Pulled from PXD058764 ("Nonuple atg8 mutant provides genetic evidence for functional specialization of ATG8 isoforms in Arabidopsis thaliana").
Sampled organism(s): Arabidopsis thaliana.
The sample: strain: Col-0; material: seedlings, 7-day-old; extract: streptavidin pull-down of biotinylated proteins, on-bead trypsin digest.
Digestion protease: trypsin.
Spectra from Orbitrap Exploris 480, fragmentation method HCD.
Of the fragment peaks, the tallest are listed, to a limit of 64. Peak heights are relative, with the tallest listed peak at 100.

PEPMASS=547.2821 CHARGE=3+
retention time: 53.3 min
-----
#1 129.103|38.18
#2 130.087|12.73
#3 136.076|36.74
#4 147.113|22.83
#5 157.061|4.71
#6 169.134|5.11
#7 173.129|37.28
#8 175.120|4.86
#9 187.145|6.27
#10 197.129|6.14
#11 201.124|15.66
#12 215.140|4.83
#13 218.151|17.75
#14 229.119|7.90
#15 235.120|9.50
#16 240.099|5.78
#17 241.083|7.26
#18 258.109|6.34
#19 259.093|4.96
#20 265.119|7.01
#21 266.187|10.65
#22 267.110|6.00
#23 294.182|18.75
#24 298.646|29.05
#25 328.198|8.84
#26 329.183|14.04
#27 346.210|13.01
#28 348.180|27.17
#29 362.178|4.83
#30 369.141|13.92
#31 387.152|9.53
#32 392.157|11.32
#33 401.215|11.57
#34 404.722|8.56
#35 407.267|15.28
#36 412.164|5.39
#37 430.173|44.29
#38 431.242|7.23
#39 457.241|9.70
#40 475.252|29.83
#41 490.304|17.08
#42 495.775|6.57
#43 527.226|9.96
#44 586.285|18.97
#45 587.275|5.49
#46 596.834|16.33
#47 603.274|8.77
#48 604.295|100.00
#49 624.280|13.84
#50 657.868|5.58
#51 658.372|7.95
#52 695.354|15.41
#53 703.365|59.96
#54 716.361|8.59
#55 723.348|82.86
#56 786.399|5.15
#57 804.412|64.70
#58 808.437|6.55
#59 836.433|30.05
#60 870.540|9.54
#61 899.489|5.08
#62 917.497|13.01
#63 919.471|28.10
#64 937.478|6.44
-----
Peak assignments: 129.103 is y(1)-H2O, 130.087 is y(1)-NH3, 136.076 is imm(Y), 147.113 is y(1), 169.134 is PV-CO internal, 187.145 is LT-CO internal, 197.129 is PV internal, 201.124 is y(2)-NH3, 215.140 is LT internal, 218.151 is y(2), 229.119 is VE internal, 235.120 is HP internal, 240.099 is EQ-H2O internal, 241.083 is EE-H2O internal, 258.109 is EQ internal, 259.093 is EE internal, 265.119 is a(2), 267.110 is EH internal, 294.182 is PPV internal, 328.198 is y(3)-H2O, 329.183 is y(3)-NH3, 346.210 is y(3), 362.178 is b(6)^2, 369.141 is EEQ-H2O internal, 387.152 is EEQ internal, 407.267 is PPVL internal, 412.164 is b(3)-H2O, 430.173 is b(3), 431.242 is HPPV internal, 457.241 is y(4)-H2O, 475.252 is y(4), 527.226 is b(4), 586.285 is y(5)-H2O, 587.275 is y(5)-NH3, 596.834 is y(11)-H2O^2, 604.295 is y(5), 624.280 is b(5), 695.354 is a(6), 703.365 is y(6), 723.348 is b(6), 786.399 is y(7)-H2O, 804.412 is y(7), 808.437 is a(7), 836.433 is b(7), 899.489 is y(8)-H2O, 917.497 is y(8), 919.471 is b(8)-H2O, 937.478 is b(8)
Leading candidate: YEHPPVLTVEEQAK [99%]
Elemental formula: C74H114N18O24 | Monoisotopic mass: 1638.8253 Da | Explained intensity: 81% | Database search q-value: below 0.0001 | Observed mass: 1638.824 Da